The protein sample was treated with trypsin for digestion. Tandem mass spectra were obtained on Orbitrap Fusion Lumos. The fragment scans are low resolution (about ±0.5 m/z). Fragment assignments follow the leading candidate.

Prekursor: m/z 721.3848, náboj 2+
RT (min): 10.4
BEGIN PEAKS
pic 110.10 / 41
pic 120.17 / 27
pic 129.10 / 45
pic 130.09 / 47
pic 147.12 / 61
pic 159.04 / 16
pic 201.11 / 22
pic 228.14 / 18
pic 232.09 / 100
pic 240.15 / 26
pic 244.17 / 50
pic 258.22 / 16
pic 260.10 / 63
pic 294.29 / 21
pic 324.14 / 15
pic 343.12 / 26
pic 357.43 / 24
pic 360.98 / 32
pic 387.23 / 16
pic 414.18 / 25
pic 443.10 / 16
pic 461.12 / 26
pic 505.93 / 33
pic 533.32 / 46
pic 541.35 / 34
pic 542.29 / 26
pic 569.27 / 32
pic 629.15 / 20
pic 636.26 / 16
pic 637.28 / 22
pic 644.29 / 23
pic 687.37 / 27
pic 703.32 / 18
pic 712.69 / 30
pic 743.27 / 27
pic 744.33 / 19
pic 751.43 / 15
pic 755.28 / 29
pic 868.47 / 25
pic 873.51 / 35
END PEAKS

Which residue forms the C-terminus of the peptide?
The residue is lysine (K).

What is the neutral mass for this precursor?
The expression (m/z − 1.00728) × 2 evaluates to 1440.755 Da.

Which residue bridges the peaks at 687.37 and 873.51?
Gap: 186.14 | Match: tryptophan (W) | Residue mass: 186.08

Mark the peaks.
H immonium 110.10, y1-H2O 129.10, y1-NH3 130.09, y1 147.12, W immonium 159.04, a2 232.09, b2 or y2 260.10, b3-H2O 343.12, b4-H2O 414.18, y8++ 505.93, y9++ 541.35, b5 569.27, y6 687.37, prec-H2O++ 712.69, b6 755.28, b7 868.47, y7 873.51

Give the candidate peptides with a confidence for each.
{"C[+57.0215]VTAHWLNTVLK": "almost certain, 99%"}

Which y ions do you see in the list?
y1, y6, y7, y8 and y9.

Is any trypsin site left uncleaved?
No missed cleavages.